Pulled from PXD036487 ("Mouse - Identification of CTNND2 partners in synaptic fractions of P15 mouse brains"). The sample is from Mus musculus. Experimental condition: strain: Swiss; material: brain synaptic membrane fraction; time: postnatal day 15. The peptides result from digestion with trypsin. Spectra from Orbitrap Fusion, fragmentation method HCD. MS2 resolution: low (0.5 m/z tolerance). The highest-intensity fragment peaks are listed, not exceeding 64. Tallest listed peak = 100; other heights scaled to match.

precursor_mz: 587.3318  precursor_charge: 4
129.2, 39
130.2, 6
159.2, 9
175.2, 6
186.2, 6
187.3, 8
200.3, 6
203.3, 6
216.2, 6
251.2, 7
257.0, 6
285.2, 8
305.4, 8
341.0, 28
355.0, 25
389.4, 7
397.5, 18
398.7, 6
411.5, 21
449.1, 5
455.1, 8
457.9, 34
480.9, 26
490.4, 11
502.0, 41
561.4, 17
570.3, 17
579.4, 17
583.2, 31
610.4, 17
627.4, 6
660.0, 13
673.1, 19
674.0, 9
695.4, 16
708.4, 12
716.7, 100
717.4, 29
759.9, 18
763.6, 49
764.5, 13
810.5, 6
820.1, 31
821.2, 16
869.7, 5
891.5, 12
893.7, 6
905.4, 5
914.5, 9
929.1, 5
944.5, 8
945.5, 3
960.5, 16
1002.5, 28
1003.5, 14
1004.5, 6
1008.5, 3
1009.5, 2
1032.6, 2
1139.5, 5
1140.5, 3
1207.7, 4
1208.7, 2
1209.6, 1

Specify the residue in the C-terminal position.
Arginine, R.

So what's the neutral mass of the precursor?
Neutral mass: 2345.298 Da; formula: (m/z − 1.00728) × 4.

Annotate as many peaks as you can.
175.2 = y1+ +R | 490.4 = y4+ +TIT | 561.4 = y5+ +A | 905.4 = y8+ +ESQ | 1002.5 = y9+ +P | 502.0 = y9++ | 1139.5 = y10+ +H | 570.3 = y10++ | 763.6 = y13++ +SWI | 820.1 = y14++ +L | 869.7 = y15++ +V | 716.7 = y19+++ | 200.3 = b2+ +AK | 129.2 = b3++ +G | 305.4 = b6++ +RVP | 708.4 = b7+ +V | 355.0 = b7++ | 411.5 = b8++ +L | 1207.7 = b11+ +SWI | 673.1 = b12++ +H | 893.7 = b16++ | 929.1 = b17++ +A | 891.5 = b9-NH3+ | 583.2 = precursor-H2O++++ | 159.2 = imm W | 1003.5 = y9+ 13C | 1140.5 = y10+ 13C | 1208.7 = b11+ 13C

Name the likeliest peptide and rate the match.
AKGRVPVLSWIHPESQATITR, probability 0.99

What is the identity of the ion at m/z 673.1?
The signal at m/z 673.1 corresponds to b12++, namely the first 12 residues (AKGRVPVLSWIH), charge 2+.

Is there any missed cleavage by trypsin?
Missed cleavage count: 2; located after K2 and R4.

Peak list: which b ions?
b2, b3, b6, b7, b8, b11, b12, b16 and b17.

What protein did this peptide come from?
Phosphatidylinositol-3-phosphate phosphatase MTMR1 (Mtmr1, Q9Z2C4), residues 288 to 308.